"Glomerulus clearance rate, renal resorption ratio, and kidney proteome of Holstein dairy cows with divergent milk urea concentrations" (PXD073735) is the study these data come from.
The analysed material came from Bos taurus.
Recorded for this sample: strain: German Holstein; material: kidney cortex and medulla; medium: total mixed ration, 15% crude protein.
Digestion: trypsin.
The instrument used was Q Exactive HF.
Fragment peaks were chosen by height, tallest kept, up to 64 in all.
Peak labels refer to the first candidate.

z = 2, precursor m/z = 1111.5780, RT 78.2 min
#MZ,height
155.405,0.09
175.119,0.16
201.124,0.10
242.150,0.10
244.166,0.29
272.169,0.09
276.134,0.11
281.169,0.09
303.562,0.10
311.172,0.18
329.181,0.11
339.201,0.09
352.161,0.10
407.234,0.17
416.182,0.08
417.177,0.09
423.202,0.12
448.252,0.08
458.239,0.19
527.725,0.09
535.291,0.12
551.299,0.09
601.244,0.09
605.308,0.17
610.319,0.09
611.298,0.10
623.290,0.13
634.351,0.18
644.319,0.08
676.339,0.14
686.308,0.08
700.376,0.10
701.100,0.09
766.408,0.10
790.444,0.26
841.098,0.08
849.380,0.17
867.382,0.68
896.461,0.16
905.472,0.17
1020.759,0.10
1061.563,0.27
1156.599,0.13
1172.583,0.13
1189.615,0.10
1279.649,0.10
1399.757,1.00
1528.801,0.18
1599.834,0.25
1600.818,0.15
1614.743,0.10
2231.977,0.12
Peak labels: 244.166 is y2 | 407.234 is y3 | 535.291 is y4 | 634.351 is y5 | 790.444 is y7 | 905.472 is y8 | 1061.563 is y10 | 1189.615 is y11 | 1399.757 is y13 | 700.376 is y13^2 | 1528.801 is y14 | 1599.834 is y15 | 201.124 is b2 | 329.181 is b4 | 1172.583 is y11-NH3 | 311.172 is b4-H2O | 458.239 is b5-H2O | 605.308 is b6-H2O | 676.339 is b7-H2O | 242.150 is internal IQ | 276.134 is internal AGF | 339.201 is internal PIQ | 423.202 is internal AGFF | 610.319 is internal PIQGVN(deam)
Shortlist:
1. SIAGFFAEPIQGVN(deam)GVVQYPK: 99%
Monoisotopic mass: 2221.1419 Da
Precursor mass error: -0.2 ppm
Intensity explained: 57%
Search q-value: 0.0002
Taxon: Bos taurus
Precursor neutral mass: 2221.141 Da